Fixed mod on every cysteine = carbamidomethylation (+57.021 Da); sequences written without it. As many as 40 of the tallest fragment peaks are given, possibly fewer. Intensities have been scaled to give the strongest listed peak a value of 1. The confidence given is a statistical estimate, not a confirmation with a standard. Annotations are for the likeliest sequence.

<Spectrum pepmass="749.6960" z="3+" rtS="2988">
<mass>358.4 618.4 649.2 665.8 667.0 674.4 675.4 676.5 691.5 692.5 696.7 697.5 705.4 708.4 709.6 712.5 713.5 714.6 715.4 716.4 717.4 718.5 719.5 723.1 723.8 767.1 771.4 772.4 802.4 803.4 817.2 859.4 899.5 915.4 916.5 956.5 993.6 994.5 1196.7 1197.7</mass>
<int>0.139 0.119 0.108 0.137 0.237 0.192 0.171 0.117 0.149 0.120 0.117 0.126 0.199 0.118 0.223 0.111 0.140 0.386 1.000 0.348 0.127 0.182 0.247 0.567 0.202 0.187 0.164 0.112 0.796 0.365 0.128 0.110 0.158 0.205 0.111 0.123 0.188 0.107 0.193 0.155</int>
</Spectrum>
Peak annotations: nothing assigned
Best hit: no confident match

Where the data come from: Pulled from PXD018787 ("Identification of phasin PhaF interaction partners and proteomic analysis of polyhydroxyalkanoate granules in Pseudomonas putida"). Species: Pseudomonas putida KT2440. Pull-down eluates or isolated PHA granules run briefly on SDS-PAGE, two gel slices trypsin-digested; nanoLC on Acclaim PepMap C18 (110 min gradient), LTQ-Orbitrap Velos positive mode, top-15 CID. Experimental condition: strain: KT2440; material: PHA granules; medium: M63 nitrogen-limited minimal medium with 15 mM sodium octanoate; time: 24 hours; extract: sucrose gradient granule isolation. Protease for the digest: trypsin. These are CID spectra acquired on LTQ Orbitrap Velos. The fragment scans are low resolution (about ±0.5 m/z).